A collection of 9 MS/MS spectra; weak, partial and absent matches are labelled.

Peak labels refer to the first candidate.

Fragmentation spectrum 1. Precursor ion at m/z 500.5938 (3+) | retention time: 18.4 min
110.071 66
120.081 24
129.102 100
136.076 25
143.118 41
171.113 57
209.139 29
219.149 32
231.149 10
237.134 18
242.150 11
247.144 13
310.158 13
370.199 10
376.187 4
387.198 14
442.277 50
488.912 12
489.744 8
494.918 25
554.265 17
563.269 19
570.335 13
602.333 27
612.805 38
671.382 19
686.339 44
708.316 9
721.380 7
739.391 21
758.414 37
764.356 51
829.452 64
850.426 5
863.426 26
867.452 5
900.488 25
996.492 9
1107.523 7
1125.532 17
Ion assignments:
602.333: y3 +TK[Biotin]K
739.391: y4 +H
370.199: y4²⁺
867.452: y5 +Q
996.492: y6 +E
1125.532: y7 +E
563.269: y7²⁺
612.805: y8²⁺ +V
686.339: y9²⁺ +F
129.102: y1-H2O
721.380: y4-H2O
850.426: y5-NH3
489.744: y6-H2O²⁺
1107.523: y7-H2O
554.265: y7-H2O²⁺
494.918: prec-NH3³⁺
376.187: int. FVE
110.071: imm. H
120.081: imm. F
Possible sequences:
  KFVEEQHTK[Biotin]K: good, 85%

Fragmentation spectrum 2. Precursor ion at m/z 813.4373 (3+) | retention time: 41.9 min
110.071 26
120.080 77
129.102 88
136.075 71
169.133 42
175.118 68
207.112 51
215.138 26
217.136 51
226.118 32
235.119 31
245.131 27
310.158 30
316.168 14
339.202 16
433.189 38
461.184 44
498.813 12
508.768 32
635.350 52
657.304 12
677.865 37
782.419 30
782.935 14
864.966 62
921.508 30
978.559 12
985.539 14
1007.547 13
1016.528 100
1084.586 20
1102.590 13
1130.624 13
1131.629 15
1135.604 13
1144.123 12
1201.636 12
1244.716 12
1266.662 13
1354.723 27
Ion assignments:
175.118: y1 +R
635.350: y5
782.419: y6 +F
1016.528: y8 +PH
508.768: y8²⁺
1354.723: y11 +PQI
677.865: y11²⁺
782.935: y13²⁺ +PI
461.184: b4
1084.586: b10
657.304: b6-H2O
433.189: a4
215.138: int. LT
226.118: int. PQ
235.119: int. PH
339.202: int. IPQ
110.071: imm. H
120.080: imm. F
136.075: imm. Y
Possible sequences:
  C[Pyro-carbamidomethyl]FGILTAKPIPQIPHFPVYTR: speculative, 35%

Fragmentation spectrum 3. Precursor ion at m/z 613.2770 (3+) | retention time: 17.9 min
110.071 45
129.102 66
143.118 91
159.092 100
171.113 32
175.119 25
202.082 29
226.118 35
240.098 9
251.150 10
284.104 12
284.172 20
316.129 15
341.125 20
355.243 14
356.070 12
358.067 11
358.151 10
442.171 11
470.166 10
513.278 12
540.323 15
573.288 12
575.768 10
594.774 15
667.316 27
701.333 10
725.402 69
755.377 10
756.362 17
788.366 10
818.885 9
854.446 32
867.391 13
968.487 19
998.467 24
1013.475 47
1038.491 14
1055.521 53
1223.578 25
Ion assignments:
284.172: y2 +HK
513.278: y4 +TQ
756.362: y6 +N[Deamidated]Q
998.467: y8 +NQ
1223.578: y10 +PQ
358.151: b3 +GNW
129.102: y1-H2O
867.391: y7-NH3
667.316: y11-H2O²⁺
341.125: b3-NH3
470.166: b4-NH3
110.071: imm. H
159.092: imm. W
Possible sequences:
  GNWEQPQNQN[Deamidated]QTQHK: tentative, 60%
  GNWEQPQNQNQ[Deamidated]TQHK: speculative, 20%
The doubt is over which residue is modified.

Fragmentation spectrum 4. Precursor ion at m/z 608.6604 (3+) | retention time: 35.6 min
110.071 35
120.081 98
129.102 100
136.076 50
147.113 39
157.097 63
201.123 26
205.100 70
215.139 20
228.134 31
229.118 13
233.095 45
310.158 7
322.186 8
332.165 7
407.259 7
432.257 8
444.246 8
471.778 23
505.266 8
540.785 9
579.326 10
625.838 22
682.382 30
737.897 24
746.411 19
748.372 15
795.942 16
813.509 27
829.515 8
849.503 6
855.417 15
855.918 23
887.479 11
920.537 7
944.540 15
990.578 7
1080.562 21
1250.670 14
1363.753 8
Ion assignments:
147.113: y1 +K
849.503: y7
920.537: y8 +A
1080.562: y9 +C[Carbamidomethyl]
540.785: y9²⁺
1250.670: y11 +GI
625.838: y11²⁺
1363.753: y12 +L
682.382: y12²⁺
746.411: y13²⁺ +Q
795.942: y14²⁺ +V
233.095: b2 +TM
332.165: b3 +V
129.102: y1-H2O
201.123: y4-NH3²⁺
737.897: y13-NH3²⁺
205.100: a2
215.139: int. LT
228.134: int. VQ
120.081: imm. F
Possible sequences:
  TMVQLGIC[Carbamidomethyl]AFRQGLTK isolated at M+1: firm, 99%

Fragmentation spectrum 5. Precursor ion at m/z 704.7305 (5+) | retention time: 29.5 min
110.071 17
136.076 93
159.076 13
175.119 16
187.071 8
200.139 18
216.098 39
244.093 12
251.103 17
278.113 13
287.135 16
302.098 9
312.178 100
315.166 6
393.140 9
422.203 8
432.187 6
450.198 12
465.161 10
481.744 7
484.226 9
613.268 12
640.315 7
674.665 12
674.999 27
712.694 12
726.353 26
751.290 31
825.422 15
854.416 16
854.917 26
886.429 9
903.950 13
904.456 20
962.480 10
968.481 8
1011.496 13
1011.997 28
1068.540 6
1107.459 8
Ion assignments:
175.119: y1 +R
312.178: y2 +H
484.226: y4 +GD
613.268: y5 +E
726.353: y6 +I
825.422: y7 +V
962.480: y8 +H
481.744: y8²⁺
854.416: y15²⁺
903.950: y16²⁺ +V
1011.496: y18²⁺ +SQ
674.665: y18³⁺
159.076: b2 +TG
216.098: b3 +G
287.135: b4 +A
450.198: b5 +Y
751.290: b8 +GED
1107.459: b12
432.187: b5-H2O
422.203: a5
187.071: int. GE
244.093: int. GAD
278.113: int. YN
302.098: int. GED
315.166: int. NLS
393.140: int. DYN
465.161: int. YGED
110.071: imm. H
136.076: imm. Y
674.999: y18³⁺ M+1
854.917: y15²⁺ M+1
904.456: y16²⁺ M+1
1011.997: y18²⁺ M+1
Possible sequences:
  TGGAYGEDLGADYNLSQVC[Carbamidomethyl]DGKVSVHVIEGDHR isolated at M+1: good, 90%

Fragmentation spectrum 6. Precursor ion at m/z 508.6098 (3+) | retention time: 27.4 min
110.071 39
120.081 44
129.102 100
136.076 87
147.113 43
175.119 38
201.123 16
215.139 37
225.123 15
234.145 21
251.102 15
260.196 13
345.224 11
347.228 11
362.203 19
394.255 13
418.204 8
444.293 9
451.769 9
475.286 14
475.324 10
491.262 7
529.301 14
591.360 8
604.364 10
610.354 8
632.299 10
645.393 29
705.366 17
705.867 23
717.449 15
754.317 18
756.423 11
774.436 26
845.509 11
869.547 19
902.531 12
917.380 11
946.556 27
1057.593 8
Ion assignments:
147.113: y1 +K
234.145: y2 +S
347.228: y3 +L
475.324: y4 +K
604.364: y5 +E
717.449: y6 +L
845.509: y7 +Q
946.556: y8 +T
705.366: y12²⁺
129.102: y1-H2O
1057.593: y9-NH3
529.301: y9-NH3²⁺
136.076: imm. Y
705.867: y12²⁺ M+1
Possible sequences:
  LGDYQTQLEKLSK isolated at M+1: firm, 99%

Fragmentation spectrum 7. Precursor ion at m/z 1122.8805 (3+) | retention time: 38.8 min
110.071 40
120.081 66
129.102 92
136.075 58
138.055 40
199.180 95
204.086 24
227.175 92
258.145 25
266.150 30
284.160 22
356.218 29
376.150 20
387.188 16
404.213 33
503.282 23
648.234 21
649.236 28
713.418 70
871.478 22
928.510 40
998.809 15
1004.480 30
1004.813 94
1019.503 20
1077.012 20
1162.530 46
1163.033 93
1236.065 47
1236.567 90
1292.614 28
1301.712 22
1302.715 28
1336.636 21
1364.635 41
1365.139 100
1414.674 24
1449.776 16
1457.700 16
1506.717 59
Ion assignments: none
Possible sequences: unknown

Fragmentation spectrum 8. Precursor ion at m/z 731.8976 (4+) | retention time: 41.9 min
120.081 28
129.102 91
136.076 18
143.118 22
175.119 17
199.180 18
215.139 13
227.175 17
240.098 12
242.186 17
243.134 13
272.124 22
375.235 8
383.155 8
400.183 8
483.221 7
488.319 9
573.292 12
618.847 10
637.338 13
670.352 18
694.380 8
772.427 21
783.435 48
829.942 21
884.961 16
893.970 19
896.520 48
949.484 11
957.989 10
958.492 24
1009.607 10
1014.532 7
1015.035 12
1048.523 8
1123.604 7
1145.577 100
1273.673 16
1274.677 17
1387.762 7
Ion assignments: none
Possible sequences: none found

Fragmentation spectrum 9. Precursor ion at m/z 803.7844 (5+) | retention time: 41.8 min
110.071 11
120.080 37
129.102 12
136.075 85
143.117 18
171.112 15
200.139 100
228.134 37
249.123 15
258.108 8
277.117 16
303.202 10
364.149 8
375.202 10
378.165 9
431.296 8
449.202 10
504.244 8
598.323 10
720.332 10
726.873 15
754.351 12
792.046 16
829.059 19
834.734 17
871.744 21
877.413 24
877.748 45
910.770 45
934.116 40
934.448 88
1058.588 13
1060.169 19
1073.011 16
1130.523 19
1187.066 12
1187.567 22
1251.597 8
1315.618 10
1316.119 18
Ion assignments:
303.202: y3 +GVK
431.296: y4 +K
1058.588: y10
598.323: y11²⁺ +H
726.873: y14²⁺ +AGE
1073.011: y20²⁺
1130.523: y21²⁺ +D
1187.066: y22²⁺ +L
1315.618: y24²⁺ +EQ
877.413: y24³⁺
934.116: y26³⁺ +AV
228.134: b2 +NI
375.202: b3 +F
504.244: b4 +E
129.102: y1-H2O
720.332: b6-H2O
200.139: a2
143.117: int. VA-CO
171.112: int. VA
249.123: int. FE-CO
258.108: int. EQ
277.117: int. FE
364.149: int. FES
378.165: int. VDY
449.202: int. SFVD
110.071: imm. H
120.080: imm. F
136.075: imm. Y
877.748: y24³⁺ M+1
934.448: y26³⁺ M+1
1187.567: y22²⁺ M+1
1316.119: y24²⁺ M+1
Possible sequences:
  NIFESFVDYVAVEQLDGDNKYDAGEHGLQEAEKGVK isolated at M+1: tentative, 55%
  NIFESFVDYVAVEQ[Deamidated]LDGDNKYDAGEHGLQEAEKGVK: speculative, 30%
A deamidated peptide is hard to tell from a heavier isotope of the unmodified one.

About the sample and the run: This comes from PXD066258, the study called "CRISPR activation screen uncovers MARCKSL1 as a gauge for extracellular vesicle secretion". Sample: Homo sapiens. The study asks how cells balance plasma membrane budding and late endosome fusion in extracellular vesicle release, following up a CRISPRa screen that identified MARCKSL1 as a regulator of CD63 surface display. These runs are gel bands from TurboID proximity biotinylation pull-downs used to find MARCKSL1 interaction partners in human cells. Cleavage enzyme: trypsin. Ions fragmented via HCD.